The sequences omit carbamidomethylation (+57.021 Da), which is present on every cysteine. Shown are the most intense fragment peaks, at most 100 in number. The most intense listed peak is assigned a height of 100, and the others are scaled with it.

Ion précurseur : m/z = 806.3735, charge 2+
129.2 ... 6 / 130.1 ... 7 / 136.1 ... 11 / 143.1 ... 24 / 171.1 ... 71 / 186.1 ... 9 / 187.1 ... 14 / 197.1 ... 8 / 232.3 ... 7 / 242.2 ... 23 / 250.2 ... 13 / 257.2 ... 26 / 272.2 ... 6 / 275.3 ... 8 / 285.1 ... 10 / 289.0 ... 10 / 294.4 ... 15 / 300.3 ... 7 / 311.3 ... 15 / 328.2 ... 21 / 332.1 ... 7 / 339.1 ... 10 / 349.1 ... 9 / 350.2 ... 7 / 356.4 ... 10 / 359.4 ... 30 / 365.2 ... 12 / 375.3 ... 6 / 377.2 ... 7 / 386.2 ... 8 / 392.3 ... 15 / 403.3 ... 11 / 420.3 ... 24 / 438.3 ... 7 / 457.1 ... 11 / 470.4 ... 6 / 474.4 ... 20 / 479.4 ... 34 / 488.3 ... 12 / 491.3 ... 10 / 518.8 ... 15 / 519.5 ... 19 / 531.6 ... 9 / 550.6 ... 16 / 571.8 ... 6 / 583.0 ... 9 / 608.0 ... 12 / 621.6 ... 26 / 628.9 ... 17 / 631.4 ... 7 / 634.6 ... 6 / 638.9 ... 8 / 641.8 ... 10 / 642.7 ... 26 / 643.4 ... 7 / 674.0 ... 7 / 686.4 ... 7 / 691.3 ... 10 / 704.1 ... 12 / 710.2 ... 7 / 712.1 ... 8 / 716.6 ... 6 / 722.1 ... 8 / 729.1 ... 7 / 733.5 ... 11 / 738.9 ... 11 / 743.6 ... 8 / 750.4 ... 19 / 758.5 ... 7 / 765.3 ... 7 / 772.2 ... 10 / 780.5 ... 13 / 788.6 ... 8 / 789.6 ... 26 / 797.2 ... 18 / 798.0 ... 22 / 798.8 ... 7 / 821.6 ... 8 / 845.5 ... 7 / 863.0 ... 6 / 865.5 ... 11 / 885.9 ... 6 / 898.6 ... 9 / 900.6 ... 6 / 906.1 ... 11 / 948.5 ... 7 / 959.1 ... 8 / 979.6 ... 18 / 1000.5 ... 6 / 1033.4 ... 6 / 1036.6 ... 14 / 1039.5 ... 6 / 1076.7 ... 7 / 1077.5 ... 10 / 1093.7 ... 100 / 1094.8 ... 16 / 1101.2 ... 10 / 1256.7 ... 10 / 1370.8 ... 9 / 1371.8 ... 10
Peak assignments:
294.4 y2 +FK
365.2 y3 +A
479.4 y4 +N
550.6 y5 +A
621.6 y6 +A
750.4 y7 +E
865.5 y8 +D
979.6 y9 +N
1036.6 y10 +G
518.8 y10++
1093.7 y11 +G
1256.7 y12 +Y
628.9 y12++
1370.8 y13 +N
171.1 b2 +VA
242.2 b3 +A
356.4 b4 +N
519.5 b5 +Y
129.2 y1-H2O
130.1 y1-NH3
733.5 y7-NH3
1076.7 y11-NH3
845.5 b9-NH3
143.1 a2
328.2 a4
491.3 a5
136.1 imm Y
1094.8 y11 isotope
1371.8 y13 isotope
Shortlist: {"VAANYGGNDEAANAFK": "99%"}
PTMs: none; Mass error: -0.0 ppm; Explained intensity: 44%; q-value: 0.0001

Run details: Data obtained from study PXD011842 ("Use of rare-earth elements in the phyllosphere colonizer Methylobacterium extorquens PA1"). The biological material was derived from Methylorubrum extorquens PA1. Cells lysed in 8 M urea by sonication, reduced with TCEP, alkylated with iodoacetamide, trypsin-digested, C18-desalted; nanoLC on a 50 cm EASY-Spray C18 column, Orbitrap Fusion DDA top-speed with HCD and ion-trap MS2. Sample conditions: strain: PA1; material: bacterial cells. enzyme=trypsin. Fragmentation by HCD; spectra measured on Orbitrap Fusion. Fragment tolerance: 0.5 m/z.